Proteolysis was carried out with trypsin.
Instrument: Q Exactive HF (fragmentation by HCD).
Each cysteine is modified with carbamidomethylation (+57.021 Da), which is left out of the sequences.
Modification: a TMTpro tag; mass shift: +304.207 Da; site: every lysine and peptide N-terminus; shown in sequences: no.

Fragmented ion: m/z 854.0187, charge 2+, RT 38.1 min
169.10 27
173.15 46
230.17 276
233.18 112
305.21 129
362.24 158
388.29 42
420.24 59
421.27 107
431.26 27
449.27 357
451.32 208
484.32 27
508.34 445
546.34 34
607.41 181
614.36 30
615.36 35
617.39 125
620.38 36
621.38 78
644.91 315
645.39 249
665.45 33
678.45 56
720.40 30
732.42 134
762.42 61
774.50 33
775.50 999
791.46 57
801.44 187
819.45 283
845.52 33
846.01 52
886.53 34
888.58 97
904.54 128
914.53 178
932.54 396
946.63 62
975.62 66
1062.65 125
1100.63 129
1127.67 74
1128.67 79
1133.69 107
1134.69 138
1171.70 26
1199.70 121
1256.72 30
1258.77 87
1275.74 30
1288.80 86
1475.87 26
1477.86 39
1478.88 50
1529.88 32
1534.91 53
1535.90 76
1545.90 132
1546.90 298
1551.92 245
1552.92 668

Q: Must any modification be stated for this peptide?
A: No, none to report.

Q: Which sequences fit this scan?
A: GSPVSSLPAVGK
Assignment confidence: almost certain, 99%

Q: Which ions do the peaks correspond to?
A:
ion	m/z
internal-PA	169.10
cleaved tag	305.21
b1	362.24
a2	421.27
b2-H2O	431.26
b2	449.27
y1	451.32
y2	508.34
y3	607.41
a4	617.39
b4	645.39
y4	678.45
b5	732.42
y5	775.50
a6	791.46
b6-H2O	801.44
b6	819.45
y6	888.58
a7	904.54
b7-H2O	914.53
b7	932.54
y7	975.62
y8	1062.65
b9	1100.63
a10	1171.70
b10	1199.70
b11	1256.72
y10	1258.77

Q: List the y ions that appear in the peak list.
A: y1, y2, y3, y4, y5, y6, y7, y8 and y10.

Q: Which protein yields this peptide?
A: AT-rich interactive domain-containing protein 1B (ARID1B, Q8NFD5), residues 1154 to 1165.

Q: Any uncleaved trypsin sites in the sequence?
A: No missed cleavages.